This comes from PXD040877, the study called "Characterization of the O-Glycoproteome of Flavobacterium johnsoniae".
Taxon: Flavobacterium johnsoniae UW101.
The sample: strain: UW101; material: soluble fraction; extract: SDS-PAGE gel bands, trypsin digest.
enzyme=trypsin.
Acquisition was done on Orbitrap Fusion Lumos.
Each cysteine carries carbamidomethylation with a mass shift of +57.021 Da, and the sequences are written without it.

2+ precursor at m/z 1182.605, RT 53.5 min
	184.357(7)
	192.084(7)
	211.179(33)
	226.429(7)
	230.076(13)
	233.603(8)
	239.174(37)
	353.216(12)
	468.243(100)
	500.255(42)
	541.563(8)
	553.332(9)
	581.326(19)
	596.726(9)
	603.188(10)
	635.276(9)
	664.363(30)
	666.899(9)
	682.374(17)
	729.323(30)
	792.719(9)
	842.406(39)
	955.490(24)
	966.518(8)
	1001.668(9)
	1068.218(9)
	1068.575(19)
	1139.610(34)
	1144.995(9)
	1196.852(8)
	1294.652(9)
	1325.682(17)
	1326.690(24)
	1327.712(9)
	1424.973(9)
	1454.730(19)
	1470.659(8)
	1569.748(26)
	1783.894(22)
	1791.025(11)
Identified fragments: b4 = 468.243 | y4 = 500.255 | y8 = 842.406 | b2 = 239.174 | y11 = 1139.610 | a2 = 211.179 | b6-H2O = 664.363 | y7 = 729.323 | y14 = 1569.748 | y9 = 955.490 | y12 iso1 = 1326.690 | y16 = 1783.894 | y10 = 1068.575 | y13 = 1454.730 | b5 = 581.326 | y12 = 1325.682 | b6 = 682.374 | int ND = 230.076 | b3 = 353.216 | a5 = 553.332
Proposed sequence: [+26.0157]-VLNDITIDEWAIIIGGDSHTR
Confidence: high, 85%
Matched intensity: 77% | Bond coverage: 14 of 20 | Organism: Flavobacterium johnsoniae | Neutral mass: 2363.195 Da | Order not shown by the fragments: V1-L2, G15-D17, S18-R21